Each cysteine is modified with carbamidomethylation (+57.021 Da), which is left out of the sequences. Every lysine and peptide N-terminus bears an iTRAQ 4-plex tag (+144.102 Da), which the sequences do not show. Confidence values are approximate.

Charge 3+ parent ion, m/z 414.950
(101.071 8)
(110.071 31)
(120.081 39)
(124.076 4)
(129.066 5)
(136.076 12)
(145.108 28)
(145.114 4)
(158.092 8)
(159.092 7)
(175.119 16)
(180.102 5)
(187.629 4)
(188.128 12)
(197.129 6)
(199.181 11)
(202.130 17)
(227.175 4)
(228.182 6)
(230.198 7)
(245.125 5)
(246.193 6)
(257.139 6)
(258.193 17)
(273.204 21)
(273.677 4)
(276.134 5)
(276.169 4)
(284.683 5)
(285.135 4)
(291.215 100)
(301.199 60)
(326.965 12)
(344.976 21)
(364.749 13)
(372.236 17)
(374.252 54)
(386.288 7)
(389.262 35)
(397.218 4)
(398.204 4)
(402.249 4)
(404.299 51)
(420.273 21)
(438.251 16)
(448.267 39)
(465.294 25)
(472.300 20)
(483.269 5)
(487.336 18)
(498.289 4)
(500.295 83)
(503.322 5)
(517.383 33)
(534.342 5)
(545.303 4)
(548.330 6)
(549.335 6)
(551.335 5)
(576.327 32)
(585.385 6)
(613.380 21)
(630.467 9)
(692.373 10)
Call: INQIILLK - 0.99
Modified residues: only the fixed ones; Elemental formula: C53[13C]6H107N13[15N]2O13; Calculated monoisotopic mass: 1241.8315 Da; Intensity explained: 41%; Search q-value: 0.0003; Precursor neutral mass: 1241.828 Da
Peak annotations:
101.071  immonium Q
145.108  whole tag
230.198  a1
258.193  b1
273.204  y1-18
291.215  y1
372.236  b2
386.288  y2-18
404.299  y2
472.300  a3
483.269  b3-17
500.295  b3
517.383  y3
585.385  a4
613.380  b4
630.467  y4

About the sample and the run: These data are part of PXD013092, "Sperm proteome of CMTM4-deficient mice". The biological material was derived from Mus musculus. Conditions of this sample: material: sperm; itraq mix: Cmtm4 knockout and wild type. The peptides result from digestion with trypsin. MS instrument: Q Exactive.